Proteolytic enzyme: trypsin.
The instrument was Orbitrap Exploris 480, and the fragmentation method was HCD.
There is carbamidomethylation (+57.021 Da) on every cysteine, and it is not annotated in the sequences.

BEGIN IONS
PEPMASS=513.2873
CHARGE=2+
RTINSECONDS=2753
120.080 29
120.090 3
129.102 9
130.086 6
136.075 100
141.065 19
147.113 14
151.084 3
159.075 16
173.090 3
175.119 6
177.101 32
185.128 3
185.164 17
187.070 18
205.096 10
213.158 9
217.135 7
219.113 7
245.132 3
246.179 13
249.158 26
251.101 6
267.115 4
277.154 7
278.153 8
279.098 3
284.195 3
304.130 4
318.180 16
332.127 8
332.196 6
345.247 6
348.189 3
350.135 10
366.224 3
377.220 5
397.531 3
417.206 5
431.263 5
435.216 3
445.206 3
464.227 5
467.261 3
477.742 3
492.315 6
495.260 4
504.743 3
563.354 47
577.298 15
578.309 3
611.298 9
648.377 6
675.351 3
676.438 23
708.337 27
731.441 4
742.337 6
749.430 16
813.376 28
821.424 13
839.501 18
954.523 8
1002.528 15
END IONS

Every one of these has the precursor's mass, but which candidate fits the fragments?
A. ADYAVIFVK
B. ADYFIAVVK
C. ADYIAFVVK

Candidate C, ADYIAFVVK.

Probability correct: 99%
Assignments:
120.080,imm F
129.102,y1-H2O
130.086,y1-NH3
136.075,imm Y
147.113,y1
159.075,a2
185.128,int. IA
187.070,b2
219.113,int. AF
246.179,y2
249.158,int. YI-CO
251.101,int. DY-CO
277.154,int. YI
279.098,int. DY
318.180,int. AFV
332.127,b3-H2O
332.196,int. IAF
345.247,y3
348.189,int. YIA
350.135,b3
431.263,int. IAFV
445.206,b4-H2O
492.315,y4
495.260,int. YIAF
563.354,y5
676.438,y6
839.501,y7
954.523,y8